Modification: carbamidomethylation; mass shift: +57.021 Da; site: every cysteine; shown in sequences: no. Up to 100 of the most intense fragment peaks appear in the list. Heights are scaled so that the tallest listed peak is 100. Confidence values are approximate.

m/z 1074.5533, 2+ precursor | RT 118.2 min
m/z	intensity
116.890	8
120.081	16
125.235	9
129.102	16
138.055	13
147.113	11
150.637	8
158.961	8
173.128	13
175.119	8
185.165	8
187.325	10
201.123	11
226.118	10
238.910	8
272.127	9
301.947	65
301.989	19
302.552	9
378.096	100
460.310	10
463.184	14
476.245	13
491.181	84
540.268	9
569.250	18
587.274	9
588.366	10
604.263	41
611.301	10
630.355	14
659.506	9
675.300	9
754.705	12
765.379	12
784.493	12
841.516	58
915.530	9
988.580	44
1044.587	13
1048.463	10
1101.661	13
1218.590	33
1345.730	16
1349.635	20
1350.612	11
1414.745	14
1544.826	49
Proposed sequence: DDM(ox)LIAQDEIFGPVQSILK
Confidence: almost certain
Other possibilities: -
PTMs: oxidation on M3
Chemical formula: C95H154N22O32S
Precursor mass error: +4.7 ppm
Observed mass: 2147.092 Da
Ions assigned:
| m/z | ion |
|---|---|
| 378.096 | b(3) |
| 491.181 | b(4) |
| 841.516 | y(8) |
| 1544.826 | y(14) |
| 988.580 | y(9) |
| 604.263 | b(5) |
| 120.081 | immonium F |
| 129.102 | y(1)-H2O |
| 1345.730 | y(12) |
| 463.184 | a(4) |
| 173.128 | SI-CO internal |
| 1101.661 | y(10) |
| 784.493 | y(7) |
| 147.113 | y(1) |
| 201.123 | SI internal |
| 460.310 | y(4) |
| 588.366 | y(5) |
| 611.301 | b(6)-CH4SO |
| 675.300 | b(6) |
| 540.268 | b(5)-CH4SO |

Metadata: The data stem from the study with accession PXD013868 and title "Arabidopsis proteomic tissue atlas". Organism of origin: Arabidopsis thaliana. Sample conditions: strain: Columbia-0; genotype: wild type. The proteins had been digested by trypsin. Setup: Q Exactive HF, HCD.